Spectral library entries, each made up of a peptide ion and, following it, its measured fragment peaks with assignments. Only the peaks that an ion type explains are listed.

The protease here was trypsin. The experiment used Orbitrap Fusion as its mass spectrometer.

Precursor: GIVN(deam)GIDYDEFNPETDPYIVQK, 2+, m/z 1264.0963
257.16   8% [y2-18]
258.14   20% [y2-17]
275.17   17% [y2]
286.14   11% [internal-N(deam)GI]
374.24   33% [y3]
401.17   14% [internal-N(deam)GID]
443.18   9% [internal-PETD]
473.28   9% [internal-PYIV]
487.33   9% [y4]
527.32   11% [a6]
555.32   7% [b6]
747.44   96% [y6]
862.46   17% [y7]
948.44   8% [b9]
963.50   11% [y8]
1077.48   10% [b10]
1092.55   8% [y9]
1189.61   100% [y10]
1303.65   31% [y11]
1450.71   20% [y12]
Confidence in the match: 85%

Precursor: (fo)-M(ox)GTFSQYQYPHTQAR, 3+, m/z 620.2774
148.04   8% [a1]
175.12   6% [y1]
205.06   12% [a2]
216.10   10% [internal-SQ]
233.06   27% [b2]
292.13   12% [internal-QY]
306.66   6% [y5^2]
316.10   14% [b3-18]
334.11   24% [b3]
355.19   13% [y6^2]
436.72   7% [y7^2]
475.26   12% [y4]
492.24   7% [y8-17^2]
500.75   6% [y8^2]
582.28   21% [y9^2]
612.32   9% [y5]
614.27   9% [precursor-18^3]
614.61   12% [precursor-18^3+i]
637.31   8% [y10-18^2]
637.80   18% [y10-17^2]
646.31   9% [y10^2]
681.32   7% [y11-17^2]
689.83   46% [y11^2]
709.37   100% [y6]
763.36   18% [y12^2]
804.88   5% [y13-18^2]
813.89   9% [y13^2]
842.39   8% [y14^2]
842.90   11% [y14^2+i]
872.43   38% [y7]
1000.49   17% [y8]
1163.56   15% [y9]
Confidence in the match: 90%